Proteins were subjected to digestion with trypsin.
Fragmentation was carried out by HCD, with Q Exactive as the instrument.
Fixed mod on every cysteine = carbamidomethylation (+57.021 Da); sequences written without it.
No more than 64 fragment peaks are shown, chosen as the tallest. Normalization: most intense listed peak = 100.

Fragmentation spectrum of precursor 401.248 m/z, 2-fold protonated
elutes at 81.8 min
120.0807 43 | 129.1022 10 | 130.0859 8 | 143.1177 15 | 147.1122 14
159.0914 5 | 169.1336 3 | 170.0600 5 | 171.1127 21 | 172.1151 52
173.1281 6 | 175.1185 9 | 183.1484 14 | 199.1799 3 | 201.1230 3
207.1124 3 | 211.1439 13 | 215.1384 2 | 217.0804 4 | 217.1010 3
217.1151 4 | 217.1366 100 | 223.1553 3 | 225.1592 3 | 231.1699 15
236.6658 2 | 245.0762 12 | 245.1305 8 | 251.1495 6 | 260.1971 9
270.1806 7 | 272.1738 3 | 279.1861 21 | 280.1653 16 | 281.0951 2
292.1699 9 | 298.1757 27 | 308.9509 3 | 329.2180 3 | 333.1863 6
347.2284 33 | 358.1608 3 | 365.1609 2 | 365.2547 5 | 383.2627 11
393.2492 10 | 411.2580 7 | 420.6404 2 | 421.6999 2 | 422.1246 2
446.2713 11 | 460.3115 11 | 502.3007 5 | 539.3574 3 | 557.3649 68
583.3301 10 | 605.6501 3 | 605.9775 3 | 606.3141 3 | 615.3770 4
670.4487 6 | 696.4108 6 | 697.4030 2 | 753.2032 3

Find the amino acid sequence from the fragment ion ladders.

The precursor m/z of 401.248 at charge 2+ translates to a neutral mass of 800.481 Da.

The y series goes from the C-terminus, and its starting value is water plus a proton (19.018):
y1 147.1122: +128.0944 = K
y2 260.1971: +113.0849 = L/I
y3 347.2284: +87.0313 = S
y4 460.3115: +113.0831 = L/I
y5 557.3649: +97.0534 = P
y6 670.4487: +113.0838 = L/I
Beyond the last y ion, up to the whole peptide (MH+): 131.04 = M

For the matched peptide, MLPLSIK, the calculated mass is 800.483 Da. Caveat: nothing in these steps tells L from I.

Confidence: very high, 99%
Peaks accounted for:
mz,ion
129.10,y1-H2O
130.09,y1-NH3
147.11,y1
173.13,internal-LS-CO
183.15,internal-LP-CO
201.12,internal-LS
211.14,internal-LP
217.14,a2
245.13,b2
260.20,y2
270.18,y5-H2O++
279.19,y5++
280.17,internal-PLS-H2O
298.18,internal-PLS
329.22,y3-H2O
347.23,y3
411.26,internal-LPLS
460.31,y4
539.36,y5-H2O
557.36,y5
670.45,y6